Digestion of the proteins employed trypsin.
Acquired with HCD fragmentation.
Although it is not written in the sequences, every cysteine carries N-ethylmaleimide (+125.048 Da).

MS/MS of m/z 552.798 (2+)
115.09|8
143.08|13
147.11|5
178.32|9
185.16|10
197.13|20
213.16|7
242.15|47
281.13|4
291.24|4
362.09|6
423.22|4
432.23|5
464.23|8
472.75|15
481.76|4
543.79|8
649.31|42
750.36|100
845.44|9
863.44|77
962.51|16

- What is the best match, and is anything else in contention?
  * AAVLTGQTSEK 99%

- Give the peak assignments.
  a2 (115.09), b2 (143.08), y1 (147.11), internal VL-CO (185.16), internal VL (213.16), b3 (242.15), y8-H2O++ (423.22), y8++ (432.23), y4 (464.23), y9-H2O++ (472.75), y9++ (481.76), precursor-H2O++ (543.79), y6 (649.31), y7 (750.36), y8-H2O (845.44), y8 (863.44), y9 (962.51)

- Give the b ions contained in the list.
  b2 and b3.

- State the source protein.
  non-chaperonin molecular chaperone ATPase (Rt10032_c01g0374, A0A511K7S9, Rhodotorula toruloides), residues 440 to 450; the same sequence is also encoded elsewhere (other genes: 2).

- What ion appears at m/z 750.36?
  m/z 750.36 is identified as y7, representing the last 7 residues (TGQTSEK), charge 1+.